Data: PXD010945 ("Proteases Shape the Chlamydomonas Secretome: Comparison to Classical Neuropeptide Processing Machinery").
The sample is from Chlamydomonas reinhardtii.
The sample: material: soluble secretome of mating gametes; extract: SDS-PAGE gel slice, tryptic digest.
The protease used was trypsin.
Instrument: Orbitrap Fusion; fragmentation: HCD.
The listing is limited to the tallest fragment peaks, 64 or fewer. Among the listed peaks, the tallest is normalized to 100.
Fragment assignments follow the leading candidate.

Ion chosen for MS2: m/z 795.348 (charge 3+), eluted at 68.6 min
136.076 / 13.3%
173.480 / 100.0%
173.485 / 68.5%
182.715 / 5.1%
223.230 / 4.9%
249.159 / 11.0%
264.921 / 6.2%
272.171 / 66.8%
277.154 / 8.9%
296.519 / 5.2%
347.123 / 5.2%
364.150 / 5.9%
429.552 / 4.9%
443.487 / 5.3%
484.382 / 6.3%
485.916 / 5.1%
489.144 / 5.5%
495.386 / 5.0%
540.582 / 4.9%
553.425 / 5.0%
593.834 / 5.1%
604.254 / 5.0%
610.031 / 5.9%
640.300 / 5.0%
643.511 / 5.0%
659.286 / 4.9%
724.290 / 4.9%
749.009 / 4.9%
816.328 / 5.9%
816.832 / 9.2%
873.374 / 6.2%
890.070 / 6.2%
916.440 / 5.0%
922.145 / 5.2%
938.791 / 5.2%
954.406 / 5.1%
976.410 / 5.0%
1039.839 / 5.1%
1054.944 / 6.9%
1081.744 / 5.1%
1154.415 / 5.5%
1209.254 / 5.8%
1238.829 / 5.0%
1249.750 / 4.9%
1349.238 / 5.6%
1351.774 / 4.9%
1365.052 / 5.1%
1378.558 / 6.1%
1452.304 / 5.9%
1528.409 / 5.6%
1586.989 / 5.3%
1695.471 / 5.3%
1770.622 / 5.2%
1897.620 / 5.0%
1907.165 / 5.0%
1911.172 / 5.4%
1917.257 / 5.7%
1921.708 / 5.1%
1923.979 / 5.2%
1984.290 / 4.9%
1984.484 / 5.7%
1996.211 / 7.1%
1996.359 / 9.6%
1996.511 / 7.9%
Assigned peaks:
y2+	272.171
y15++	816.328
y17++	954.406
b2+	277.154
b5+	640.300
y8-CH4SO+	916.440
a2+	249.159
immonium Y	136.076
y15++ isotope	816.832
Possible identities:
1. IYAEYLGGAVTC(triox)DAHHM(ox)TDPR 30%